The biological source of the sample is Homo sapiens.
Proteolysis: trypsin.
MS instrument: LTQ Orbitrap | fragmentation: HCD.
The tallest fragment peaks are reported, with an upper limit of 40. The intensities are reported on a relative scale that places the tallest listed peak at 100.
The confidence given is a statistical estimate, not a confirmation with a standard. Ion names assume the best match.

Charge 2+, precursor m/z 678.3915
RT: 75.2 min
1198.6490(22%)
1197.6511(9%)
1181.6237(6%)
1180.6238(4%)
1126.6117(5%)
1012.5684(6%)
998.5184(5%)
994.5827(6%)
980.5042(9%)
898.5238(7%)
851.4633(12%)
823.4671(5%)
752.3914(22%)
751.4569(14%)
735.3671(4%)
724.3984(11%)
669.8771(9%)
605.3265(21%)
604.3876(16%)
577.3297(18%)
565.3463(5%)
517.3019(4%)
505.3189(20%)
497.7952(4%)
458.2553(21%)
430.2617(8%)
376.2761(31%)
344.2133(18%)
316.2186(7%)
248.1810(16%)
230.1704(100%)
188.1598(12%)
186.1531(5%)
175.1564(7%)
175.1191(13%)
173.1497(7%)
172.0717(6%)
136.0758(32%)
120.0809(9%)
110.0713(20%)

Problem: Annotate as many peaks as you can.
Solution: 376.2761 y1 +K(+229.16), 505.3189 y2 +E, 604.3876 y3 +V, 751.4569 y4 +F, 898.5238 y5 +F, 1012.5684 y6 +N, 344.2133 b1 +(+229.16)-N, 458.2553 b2 +N, 605.3265 b3 +F, 752.3914 b4 +F, 851.4633 b5 +V, 980.5042 b6 +E, 735.3671 b4-NH3, 316.2186 a1, 430.2617 a2, 577.3297 a3, 724.3984 a4, 823.4671 a5, 669.8771 precursor-NH3++, 120.0809 F immonium, 230.1704 tag ion

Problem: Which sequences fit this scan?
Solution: (+229.16)-NNFFVEK(+229.16)
How sure: secure, 99%
Other contenders: none